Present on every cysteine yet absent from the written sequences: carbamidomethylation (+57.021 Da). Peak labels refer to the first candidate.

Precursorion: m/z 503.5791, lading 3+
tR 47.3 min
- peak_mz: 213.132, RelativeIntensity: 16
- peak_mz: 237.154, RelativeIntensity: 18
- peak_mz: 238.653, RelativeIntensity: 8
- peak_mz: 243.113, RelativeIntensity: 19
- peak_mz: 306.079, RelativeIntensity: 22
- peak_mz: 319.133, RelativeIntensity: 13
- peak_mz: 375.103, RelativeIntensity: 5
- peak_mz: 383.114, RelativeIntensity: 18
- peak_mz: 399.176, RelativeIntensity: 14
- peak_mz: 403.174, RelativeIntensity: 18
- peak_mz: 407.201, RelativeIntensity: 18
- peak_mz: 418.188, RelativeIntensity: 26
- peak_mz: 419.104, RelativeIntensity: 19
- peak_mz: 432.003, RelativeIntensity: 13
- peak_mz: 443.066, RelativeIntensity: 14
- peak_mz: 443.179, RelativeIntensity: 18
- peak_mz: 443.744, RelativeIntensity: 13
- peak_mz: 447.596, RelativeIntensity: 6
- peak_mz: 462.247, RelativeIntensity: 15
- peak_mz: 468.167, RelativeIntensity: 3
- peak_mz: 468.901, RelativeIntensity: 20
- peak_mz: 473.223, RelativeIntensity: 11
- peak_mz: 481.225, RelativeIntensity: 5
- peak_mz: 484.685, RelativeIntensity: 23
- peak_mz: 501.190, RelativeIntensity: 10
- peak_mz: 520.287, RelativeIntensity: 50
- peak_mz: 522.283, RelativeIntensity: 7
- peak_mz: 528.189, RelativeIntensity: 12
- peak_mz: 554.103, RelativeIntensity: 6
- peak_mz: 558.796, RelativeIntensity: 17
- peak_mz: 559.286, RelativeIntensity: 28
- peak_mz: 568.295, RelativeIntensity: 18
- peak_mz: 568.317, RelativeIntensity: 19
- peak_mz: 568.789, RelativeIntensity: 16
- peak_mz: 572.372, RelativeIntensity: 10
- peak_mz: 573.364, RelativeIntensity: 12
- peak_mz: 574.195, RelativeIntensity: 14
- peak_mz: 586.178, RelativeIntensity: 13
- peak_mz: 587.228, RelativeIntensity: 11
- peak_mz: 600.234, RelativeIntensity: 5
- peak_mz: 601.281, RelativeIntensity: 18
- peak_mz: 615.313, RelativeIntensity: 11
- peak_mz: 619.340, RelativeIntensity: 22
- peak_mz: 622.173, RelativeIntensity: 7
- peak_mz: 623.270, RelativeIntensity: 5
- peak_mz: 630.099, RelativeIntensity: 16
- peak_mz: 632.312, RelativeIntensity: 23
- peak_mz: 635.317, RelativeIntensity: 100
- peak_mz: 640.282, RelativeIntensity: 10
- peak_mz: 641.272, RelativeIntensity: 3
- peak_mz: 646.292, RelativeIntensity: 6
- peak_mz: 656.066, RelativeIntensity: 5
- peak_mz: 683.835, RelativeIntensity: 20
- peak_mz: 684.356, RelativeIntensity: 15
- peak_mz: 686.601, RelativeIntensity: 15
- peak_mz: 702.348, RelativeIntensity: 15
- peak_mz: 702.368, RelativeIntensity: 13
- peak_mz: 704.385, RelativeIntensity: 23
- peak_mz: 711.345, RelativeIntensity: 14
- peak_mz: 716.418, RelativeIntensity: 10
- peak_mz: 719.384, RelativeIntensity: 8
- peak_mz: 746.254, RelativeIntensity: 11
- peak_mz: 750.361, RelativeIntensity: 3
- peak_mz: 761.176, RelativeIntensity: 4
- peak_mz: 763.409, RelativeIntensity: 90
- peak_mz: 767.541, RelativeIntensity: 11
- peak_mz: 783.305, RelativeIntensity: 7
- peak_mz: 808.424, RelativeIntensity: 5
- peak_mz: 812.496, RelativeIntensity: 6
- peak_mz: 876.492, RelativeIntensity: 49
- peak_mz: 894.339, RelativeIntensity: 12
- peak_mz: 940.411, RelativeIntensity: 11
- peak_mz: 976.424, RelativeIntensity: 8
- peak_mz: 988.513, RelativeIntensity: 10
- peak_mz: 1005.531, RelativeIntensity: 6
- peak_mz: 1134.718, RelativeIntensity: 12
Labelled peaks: y4+ at 520.287, y5+ at 635.317, y6+ at 763.409, y7+ at 876.492, y8+ at 1005.531, y10++ at 632.312, y12++ at 711.345, y8-NH3+ at 988.513, y12-H2O++ at 702.348
Assignment: SGTEEELKDMITR
How sure: high
Calculated mass: 1507.7188 Da
Explained intensity: 30%
Bond coverage: 7 of 12
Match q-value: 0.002
Order taken from the database: G2-T3, M10-R13

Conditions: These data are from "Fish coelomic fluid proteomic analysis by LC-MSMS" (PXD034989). Protease for the digest: trypsin. Spectra from timsTOF Pro.